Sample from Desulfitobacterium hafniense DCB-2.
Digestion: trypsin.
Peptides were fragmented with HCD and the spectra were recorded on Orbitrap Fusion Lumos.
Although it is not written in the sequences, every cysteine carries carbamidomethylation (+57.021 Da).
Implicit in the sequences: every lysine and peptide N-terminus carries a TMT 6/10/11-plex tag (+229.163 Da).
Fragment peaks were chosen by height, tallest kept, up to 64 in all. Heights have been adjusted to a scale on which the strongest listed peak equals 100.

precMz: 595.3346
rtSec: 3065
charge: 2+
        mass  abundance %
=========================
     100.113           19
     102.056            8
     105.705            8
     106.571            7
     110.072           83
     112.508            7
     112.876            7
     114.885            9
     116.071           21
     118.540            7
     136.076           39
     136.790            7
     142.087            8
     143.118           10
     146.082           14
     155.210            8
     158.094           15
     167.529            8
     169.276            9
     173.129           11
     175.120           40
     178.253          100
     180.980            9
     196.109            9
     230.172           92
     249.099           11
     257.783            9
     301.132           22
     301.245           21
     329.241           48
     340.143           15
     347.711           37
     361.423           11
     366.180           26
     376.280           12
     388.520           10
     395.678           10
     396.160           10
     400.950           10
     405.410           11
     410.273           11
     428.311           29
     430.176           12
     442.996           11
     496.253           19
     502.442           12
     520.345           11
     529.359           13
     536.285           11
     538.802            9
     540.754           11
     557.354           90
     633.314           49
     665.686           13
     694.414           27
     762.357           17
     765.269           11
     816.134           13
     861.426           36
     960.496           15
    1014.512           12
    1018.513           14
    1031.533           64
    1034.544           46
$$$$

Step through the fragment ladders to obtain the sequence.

The neutral mass is 1188.655 Da for the 2+ precursor at m/z 595.3346.

From a start of water plus a proton (19.018), the y ions read from the C-terminal end:
y1 175.120: +156.102 = R
y 496.253: +321.133 = a stretch of undetermined residues
y 633.314: +137.061 = H
y 762.357: +129.043 = E
y 861.426: +99.069 = V
Difference between MH+ and the last y ion: 328.24 = V with the terminal +229.16

The b ladder begins at 1.007 (a proton) and is read from the N-terminus:
b1 329.241: +328.234 = V with the terminal +229.16
b2 428.311: +99.070 = V
b3 557.354: +129.043 = E
b4 694.414: +137.060 = H

Result: VVEH[321.133 Da]R, incomplete where a mass is shown.

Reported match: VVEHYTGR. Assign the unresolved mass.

YTG accounts for the 321.133 gap (calc. 321.132).
Its calculated mass is 1188.645 Da, and the precursor gives 1188.655.

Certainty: almost certain, 98%
What each peak is: 175.120 = y1, 496.253 = y4, 633.314 = y5, 762.357 = y6, 861.426 = y7, 329.241 = b1, 428.311 = b2, 557.354 = b3, 694.414 = b4, 347.711 = b4++, 158.094 = y1-NH3, 301.245 = a1, 529.359 = a3, 301.132 = int HY, 366.180 = int VEH, 430.176 = int EHY, 102.056 = imm E, 110.072 = imm H, 136.076 = imm Y, 230.172 = cleaved tag